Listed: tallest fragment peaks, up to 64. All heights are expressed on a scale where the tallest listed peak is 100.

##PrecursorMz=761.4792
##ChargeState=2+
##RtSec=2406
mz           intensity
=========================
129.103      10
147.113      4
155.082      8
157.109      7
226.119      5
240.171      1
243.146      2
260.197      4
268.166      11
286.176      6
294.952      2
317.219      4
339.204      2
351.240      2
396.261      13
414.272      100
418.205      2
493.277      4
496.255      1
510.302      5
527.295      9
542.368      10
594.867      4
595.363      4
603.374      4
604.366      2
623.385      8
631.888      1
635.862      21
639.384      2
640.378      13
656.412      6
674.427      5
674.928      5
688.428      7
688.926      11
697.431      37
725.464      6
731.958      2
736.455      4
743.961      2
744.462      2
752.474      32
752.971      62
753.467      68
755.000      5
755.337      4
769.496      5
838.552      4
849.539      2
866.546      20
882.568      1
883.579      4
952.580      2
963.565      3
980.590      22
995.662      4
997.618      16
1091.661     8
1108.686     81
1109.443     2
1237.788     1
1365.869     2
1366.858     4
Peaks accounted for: 147.113 [y(1)]; 260.197 [y(2)]; 317.219 [y(3)]; 414.272 [y(4)]; 542.368 [y(5)]; 656.412 [y(6)]; 769.496 [y(7)]; 995.662 [y(9)]; 1237.788 [y(11)]; 527.295 [b(4)]; 640.378 [b(5)]; 753.467 [b(6)]; 866.546 [b(7)]; 980.590 [b(8)]; 1108.686 [b(9)]; 603.374 [b(10)^2+]; 631.888 [b(11)^2+]; 688.428 [b(12)^2+]; 129.103 [y(1)-H2O]; 396.261 [y(4)-H2O]; 639.384 [y(6)-NH3]; 674.427 [y(12)-H2O^2+]; 963.565 [b(8)-NH3]; 1091.661 [b(9)-NH3]; 594.867 [b(10)-NH3^2+]; 725.464 [a(6)]; 838.552 [a(7)]; 752.474 [parent-H2O^2+]; 752.971 [parent-NH3^2+]; 155.082 [internal PG]; 243.146 [internal NK]; 268.166 [internal PGL]; 595.363 [b(10)-NH3^2+ M+1]; 674.928 [y(12)-H2O^2+ M+1]; 688.926 [b(12)^2+ M+1]
Putative peptide: RQLELILNKPGLK (confident)
Molecular formula: C69H124N20O18 | Calculated monoisotopic mass: 1520.9402 Da | Precursor error: +2.4 ppm | Share of listed intensity explained: 78% | Protein match: Aldo-keto reductase family 1 member D1 (AKR1D1, P51857) | Residues: 174-186 | Species: Homo sapiens | Observed mass: 1520.944 Da

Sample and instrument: Material from Homo sapiens was analysed. Protein digestion was performed with trypsin. Fragmentation type: HCD.